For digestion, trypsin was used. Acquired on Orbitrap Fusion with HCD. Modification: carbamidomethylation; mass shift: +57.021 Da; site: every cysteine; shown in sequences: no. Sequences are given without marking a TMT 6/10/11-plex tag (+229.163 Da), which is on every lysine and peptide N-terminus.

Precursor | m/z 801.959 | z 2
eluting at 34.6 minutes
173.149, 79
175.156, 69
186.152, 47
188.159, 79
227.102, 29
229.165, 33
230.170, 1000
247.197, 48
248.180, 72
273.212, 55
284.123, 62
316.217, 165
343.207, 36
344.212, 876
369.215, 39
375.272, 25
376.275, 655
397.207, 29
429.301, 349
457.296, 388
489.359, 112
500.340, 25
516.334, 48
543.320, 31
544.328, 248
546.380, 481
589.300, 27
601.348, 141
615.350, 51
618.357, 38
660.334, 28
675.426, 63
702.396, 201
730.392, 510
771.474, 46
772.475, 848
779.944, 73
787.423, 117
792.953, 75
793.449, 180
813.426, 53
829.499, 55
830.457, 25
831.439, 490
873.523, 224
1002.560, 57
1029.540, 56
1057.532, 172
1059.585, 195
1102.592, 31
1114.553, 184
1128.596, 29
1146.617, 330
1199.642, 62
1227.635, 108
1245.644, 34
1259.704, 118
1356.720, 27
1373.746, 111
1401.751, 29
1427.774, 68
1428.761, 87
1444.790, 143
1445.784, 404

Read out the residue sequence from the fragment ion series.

The 2+ precursor at m/z 801.959 corresponds to a neutral mass of 1601.903 Da.

y series (read from the C-terminus; start 19.018, water plus a proton):
y1 376.275: +357.257 = K(+229.16)
y2 489.359: +113.084 = L/I
y3 546.380: +57.021 = G
y4 675.426: +129.046 = E
y5 772.475: +97.049 = P
y6 873.523: +101.048 = T
y7 1002.560: +129.037 = E
y8 1059.585: +57.025 = G
y9 1146.617: +87.032 = S
y10 1259.704: +113.087 = L/I
Step from the final y ion to the whole peptide (MH+): 343.21 = N with the terminal +229.16

Reading the b ions from the N-terminus, with a proton (1.007) as the start:
b1 344.212: +343.205 = N with the terminal +229.16
b2 457.296: +113.084 = L/I
b3 544.328: +87.032 = S
b4 601.348: +57.020 = G
b5 730.392: +129.044 = E
b6 831.439: +101.047 = T
b8 1057.532: +226.093 = possibly E + P (order not shown)
b9 1114.553: +57.021 = G
b10 1227.635: +113.082 = L/I
What is left from the last b ion to MH+ less water: 357.27 = K(+229.16)

The matching sequence is NISGETPEGIK, which has a calculated mass of 1601.903 Da. Caveat: nothing in these steps tells L from I.

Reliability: firm, 99%
Identified fragments: [(230.170, "intact tag"), (344.212, "b1"), (772.475, "y5"), (376.275, "y1"), (730.392, "b5"), (831.439, "b6"), (546.380, "y3"), (457.296, "b2"), (429.301, "a2"), (1146.617, "y9"), (544.328, "b3"), (873.523, "y6"), (702.396, "a5"), (1059.585, "y8"), (1114.553, "b9"), (793.449, "precursor-NH3^2"), (1057.532, "b8"), (316.217, "a1"), (601.348, "b4"), (1259.704, "y10"), (489.359, "y2"), (1227.635, "b10"), (792.953, "precursor-H2O^2"), (675.426, "y4"), (284.123, "int. PEG"), (1199.642, "a10"), (1002.560, "y7"), (1029.540, "a8"), (813.426, "b6-H2O"), (516.334, "a3"), (397.207, "int. PEGI"), (227.102, "int. PE")]